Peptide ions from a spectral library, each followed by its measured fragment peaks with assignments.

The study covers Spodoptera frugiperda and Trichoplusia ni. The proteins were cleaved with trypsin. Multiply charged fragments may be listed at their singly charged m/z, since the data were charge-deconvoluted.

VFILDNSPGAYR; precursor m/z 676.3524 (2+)
120.081	2	immonium F
175.119	2	y1
199.181	1	?
219.150	7	a2
233.166	1	?
247.144	10	b2
255.144	2	?
272.172	17	?
360.228	2	b3
410.216	3	?
563.294	5	y5
614.370	5	?
650.329	3	y6
736.383	3	?
737.385	5	?
764.370	7	y7
850.468	1	?
862.370	1	y8-NH3
879.397	14	y8
939.534	2	?
940.537	7	?
950.550	1	?
975.458	1	y9-NH3
992.481	18	y9
1050.587	5	?
1078.580	22	?
1105.564	9	y10
1350.747	100	?
Confidence: very strong, 99%

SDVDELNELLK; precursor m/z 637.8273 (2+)
120.081	2	?
147.113	1	y1
157.061	2	?
175.071	2	a2
175.119	4	?
187.107	1	?
203.067	5	b2
215.101	1	?
245.076	1	?
249.123	1	?
260.197	1	y2
277.118	1	?
357.177	2	internal-ELN
428.141	1	?
435.272	4	?
502.322	1	y4
601.249	1	?
616.369	3	y5
729.449	4	y6
841.334	6	?
848.457	2	?
858.494	5	y7
973.523	15	y8
982.460	1	?
999.488	5	?
1072.592	3	y9
1073.511	2	?
1101.488	2	?
1111.505	1	b10-NH3
1119.495	1	?
1253.606	2	?
1257.576	3	?
1275.599	100	?
Confidence: very strong, 99%

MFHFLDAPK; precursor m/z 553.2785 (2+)
120.081	17	immonium F
129.103	5	y1-H2O
147.114	6	y1
169.133	3	?
175.118	3	?
178.233	4	?
191.118	17	?
206.100	6	?
219.113	8	?
226.156	6	y2-H2O
244.166	26	y2
245.078	6	?
251.122	26	a2
257.140	7	internal-FH-CO
285.135	14	internal-FH
315.203	18	y3
316.115	9	?
358.163	8	?
398.166	6	b3-H2O
416.175	25	b3
429.198	4	?
513.246	13	internal-HFLD
528.331	11	?
535.254	3	?
543.312	11	y5
544.302	3	?
563.245	5	b4
584.283	17	?
644.375	4	?
690.383	38	y6
714.431	11	?
731.351	4	?
791.357	12	b6
813.502	5	?
827.442	100	y7
862.390	11	b7
910.548	73	?
974.510	21	y8
1009.616	5	?
1070.520	4	?
Confidence: very strong, 99%

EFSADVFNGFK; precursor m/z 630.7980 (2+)
120.081	25	immonium F
129.102	14	y1-H2O
131.081	5	internal-SA-CO
136.075	4	?
147.113	9	y1
159.076	4	internal-SA
178.237	10	?
201.124	9	?
217.134	5	?
231.113	32	?
245.128	5	?
247.075	12	?
249.124	73	a2
249.150	4	?
259.108	15	b2-H2O
274.103	19	internal-SAD
277.118	10	b2
299.170	5	?
318.111	10	?
328.130	16	?
346.140	24	b3-H2O
351.203	17	y3
371.173	9	?
399.169	9	?
448.218	5	y4-NH3
465.247	23	y4
532.206	12	b5-H2O
612.316	62	y5
683.447	16	?
711.383	33	y6
742.398	9	?
761.368	8	?
774.396	8	?
812.489	5	?
826.409	60	y7
827.424	25	?
832.475	23	?
897.448	40	y8
984.478	100	y9
1014.576	4	?
Confidence: very strong, 99%

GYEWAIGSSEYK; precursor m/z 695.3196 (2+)
129.103	4	y1-H2O
130.066	4	?
136.076	21	immonium Y
147.113	7	y1
159.092	25	immonium W
178.235	4	?
193.097	86	a2
221.092	45	b2
230.129	3	internal-WA-CO
258.124	6	internal-WA
270.124	6	?
288.136	7	internal-EW-CO
293.114	4	internal-YE
298.119	10	internal-EW-H2O
310.176	28	y2
316.129	6	internal-EW
343.126	5	?
350.135	20	b3
361.136	5	internal-GSSE
369.154	8	internal-EWA-H2O
376.152	4	?
387.167	4	internal-EWA
439.223	5	y3
491.198	5	?
508.227	5	?
526.251	14	y4
536.215	6	b4
579.257	6	a5
607.253	14	b5
613.285	15	y5
652.284	5	?
670.305	100	y6
765.380	5	y7-H2O
783.389	77	y7
836.418	5	y8-H2O
854.426	90	y8
1022.496	5	y9-H2O
1040.506	63	y9
1151.541	6	y10-H2O
1169.549	18	y10
Confidence: very strong, 99%

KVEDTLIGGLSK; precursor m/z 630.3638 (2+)
129.102	33	y1-H2O
136.076	4	?
147.113	5	y1
147.390	3	?
161.033	2	?
175.120	5	?
183.150	6	?
211.143	3	b2-NH3
228.172	3	b2
234.145	19	y2
298.138	3	?
376.713	4	?
378.183	3	?
401.327	4	?
461.273	11	y5
502.301	5	?
574.357	4	y6
607.819	11	?
621.336	4	?
621.862	5	?
632.965	3	?
686.361	4	?
779.403	4	?
788.486	5	y8
872.497	4	?
903.516	11	y9
913.493	4	b9
940.120	3	?
1032.553	41	y10
1131.627	22	y11
1259.724	100	precursor
Confidence: very strong, 99%